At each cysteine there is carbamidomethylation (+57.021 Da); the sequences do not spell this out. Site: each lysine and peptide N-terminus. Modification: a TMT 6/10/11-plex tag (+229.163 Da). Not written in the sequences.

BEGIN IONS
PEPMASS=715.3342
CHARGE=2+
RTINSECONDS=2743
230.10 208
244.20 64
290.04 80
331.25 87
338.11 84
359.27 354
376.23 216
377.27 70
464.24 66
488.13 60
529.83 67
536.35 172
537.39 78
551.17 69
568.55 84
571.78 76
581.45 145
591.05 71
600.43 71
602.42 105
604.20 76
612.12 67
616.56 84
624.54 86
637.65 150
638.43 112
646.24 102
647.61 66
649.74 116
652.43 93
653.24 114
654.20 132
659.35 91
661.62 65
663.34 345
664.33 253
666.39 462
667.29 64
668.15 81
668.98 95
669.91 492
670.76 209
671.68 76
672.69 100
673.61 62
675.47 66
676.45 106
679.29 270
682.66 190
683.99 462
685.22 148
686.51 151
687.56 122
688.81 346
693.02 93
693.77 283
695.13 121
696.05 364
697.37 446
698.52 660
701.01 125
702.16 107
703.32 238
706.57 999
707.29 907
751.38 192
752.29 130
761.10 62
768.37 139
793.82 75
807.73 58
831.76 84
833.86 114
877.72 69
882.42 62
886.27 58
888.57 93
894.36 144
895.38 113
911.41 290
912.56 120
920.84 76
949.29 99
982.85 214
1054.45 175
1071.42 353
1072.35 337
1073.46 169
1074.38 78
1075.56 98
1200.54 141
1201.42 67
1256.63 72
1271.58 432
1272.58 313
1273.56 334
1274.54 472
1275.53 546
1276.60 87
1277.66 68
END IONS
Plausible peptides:
1. ECCSQCK [0.99]
Modifications: only the fixed ones; Molecular formula: C50[13C]8H98N14[15N]2O19S3; Protein: Ubiquitin carboxyl-terminal hydrolase 48 (USP48, Q86UV5); Protein's organism: Homo sapiens; Measured neutral mass: 1428.654 Da; Residues whose order the peaks leave open: none
Peak labels: 706.57 prec-H2O++, 707.29 prec-NH3++, 359.27 b1, 1071.42 y6, 911.41 y5, 679.29 b3, 664.33 y3, 376.23 y1, 751.38 y4, 1054.45 b6 or y6-NH3, 536.35 y2 or y6++, 894.36 b5, 912.56 y5 isotope, 646.24 y3-H2O, 331.25 a1, 377.27 y1 isotope

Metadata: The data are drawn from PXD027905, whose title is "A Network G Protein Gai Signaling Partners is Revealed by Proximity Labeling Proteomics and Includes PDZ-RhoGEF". organism=Homo sapiens. Digest: trypsin. Peptides were fragmented with CID and the spectra were recorded on Orbitrap Fusion. Expect fragment mass errors of up to 0.5 m/z.